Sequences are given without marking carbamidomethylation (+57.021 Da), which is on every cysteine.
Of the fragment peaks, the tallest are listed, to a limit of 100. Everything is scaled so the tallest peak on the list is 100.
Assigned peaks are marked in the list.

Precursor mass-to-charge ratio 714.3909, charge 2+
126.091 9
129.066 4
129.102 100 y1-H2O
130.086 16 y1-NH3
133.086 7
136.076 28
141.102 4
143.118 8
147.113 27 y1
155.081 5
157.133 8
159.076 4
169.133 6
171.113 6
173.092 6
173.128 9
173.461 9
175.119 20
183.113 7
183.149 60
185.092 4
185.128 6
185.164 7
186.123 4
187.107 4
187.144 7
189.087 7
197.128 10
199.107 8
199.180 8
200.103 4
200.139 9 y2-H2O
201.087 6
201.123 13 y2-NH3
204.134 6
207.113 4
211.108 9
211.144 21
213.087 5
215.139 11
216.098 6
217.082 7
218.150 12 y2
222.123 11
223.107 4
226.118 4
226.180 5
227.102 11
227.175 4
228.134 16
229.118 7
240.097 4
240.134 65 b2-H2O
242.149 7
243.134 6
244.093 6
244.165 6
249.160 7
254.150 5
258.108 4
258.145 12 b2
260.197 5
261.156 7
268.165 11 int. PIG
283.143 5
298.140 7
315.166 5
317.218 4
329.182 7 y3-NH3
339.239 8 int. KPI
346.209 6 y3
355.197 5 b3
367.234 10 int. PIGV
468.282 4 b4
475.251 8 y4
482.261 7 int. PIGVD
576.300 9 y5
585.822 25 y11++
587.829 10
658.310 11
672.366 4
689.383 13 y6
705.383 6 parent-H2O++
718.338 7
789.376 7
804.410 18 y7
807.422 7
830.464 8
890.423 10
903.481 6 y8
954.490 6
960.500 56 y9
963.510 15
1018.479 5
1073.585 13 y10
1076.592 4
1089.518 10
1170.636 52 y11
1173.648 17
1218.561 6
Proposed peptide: EKPIGVDLTEQAK (99%)
Mods: none | Residues whose order the peaks leave open: E1-K2

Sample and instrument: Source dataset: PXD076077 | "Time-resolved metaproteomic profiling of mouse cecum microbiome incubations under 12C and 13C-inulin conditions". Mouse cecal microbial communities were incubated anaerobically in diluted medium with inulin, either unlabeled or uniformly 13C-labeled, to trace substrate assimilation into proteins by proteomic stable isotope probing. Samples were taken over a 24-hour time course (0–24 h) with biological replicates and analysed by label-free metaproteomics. Enzymatic digestion was performed using trypsin. MS instrument: Orbitrap Fusion | fragmentation: HCD.